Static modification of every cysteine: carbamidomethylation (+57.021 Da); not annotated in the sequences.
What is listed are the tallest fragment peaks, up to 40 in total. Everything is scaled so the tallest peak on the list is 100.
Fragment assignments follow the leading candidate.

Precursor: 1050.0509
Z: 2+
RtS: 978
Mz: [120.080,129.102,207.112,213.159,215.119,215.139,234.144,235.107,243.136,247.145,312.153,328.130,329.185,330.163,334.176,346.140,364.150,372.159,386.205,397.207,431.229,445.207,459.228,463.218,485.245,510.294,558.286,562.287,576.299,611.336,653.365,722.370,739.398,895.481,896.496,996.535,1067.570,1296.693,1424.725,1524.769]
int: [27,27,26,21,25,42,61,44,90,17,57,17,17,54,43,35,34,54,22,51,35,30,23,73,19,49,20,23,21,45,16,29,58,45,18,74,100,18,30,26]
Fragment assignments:
234.144,y2 +SK
397.207,y3 +Y
510.294,y4 +L
611.336,y5 +T
739.398,y6 +Q
895.481,y8 +GV
996.535,y9 +T
1067.570,y10 +A
1424.725,y13 +EDI
243.136,b2 +IE
330.163,b3 +S
576.299,b5 +FV
129.102,y1-H2O
722.370,y6-NH3
312.153,b3-H2O
459.228,b4-H2O
558.286,b5-H2O
215.139,a2
207.112,SF-CO internal
235.107,SF internal
247.145,FV internal
334.176,SFV internal
346.140,ESF-H2O internal
364.150,ESF internal
386.205,TGVQ internal
463.218,ESFV internal
120.080,immonium F
Putative peptide: IESFVVEDIATGVQTLYSK
Match confidence: very strong
Modified residues: none; Formula: C95H151N21O32; Bonds covered: 12 of 18; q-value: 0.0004; Measured neutral mass: 2098.087 Da; Residues the ladder does not order: I1-E2, F4-V5, E7-I9, G12-V13, S18-K19

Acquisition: The digestion used trypsin. Spectrometer: Orbitrap Fusion Lumos.